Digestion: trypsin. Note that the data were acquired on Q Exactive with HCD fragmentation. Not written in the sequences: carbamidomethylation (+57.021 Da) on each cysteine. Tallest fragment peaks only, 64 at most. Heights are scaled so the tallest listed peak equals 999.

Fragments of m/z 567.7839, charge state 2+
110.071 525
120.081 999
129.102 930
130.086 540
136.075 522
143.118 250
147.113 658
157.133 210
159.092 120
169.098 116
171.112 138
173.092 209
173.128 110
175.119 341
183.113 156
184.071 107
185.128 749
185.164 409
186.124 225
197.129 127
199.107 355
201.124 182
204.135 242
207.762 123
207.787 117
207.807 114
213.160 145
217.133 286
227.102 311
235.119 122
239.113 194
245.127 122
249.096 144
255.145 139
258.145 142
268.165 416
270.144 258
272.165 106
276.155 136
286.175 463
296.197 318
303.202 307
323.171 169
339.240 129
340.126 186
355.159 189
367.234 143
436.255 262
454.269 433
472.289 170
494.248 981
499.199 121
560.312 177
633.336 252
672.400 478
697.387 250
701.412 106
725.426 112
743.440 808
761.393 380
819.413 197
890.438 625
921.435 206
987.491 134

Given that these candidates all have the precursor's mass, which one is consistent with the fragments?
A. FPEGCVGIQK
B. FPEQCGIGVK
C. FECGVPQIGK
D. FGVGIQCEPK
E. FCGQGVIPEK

FPEQCGIGVK (B). Matching b and y ions: 6 for A, 8 for B, 4 for C, 3 for D and 4 for E.

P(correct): 99%
Fragment ions:
147.113 y1
303.202 y3
633.336 y6
761.393 y7
890.438 y8
987.491 y9
494.248 y9++
245.127 b2
129.102 y1-H2O
130.086 y1-NH3
286.175 y3-NH3
217.133 a2
355.159 int(PEQ)
120.081 immonium F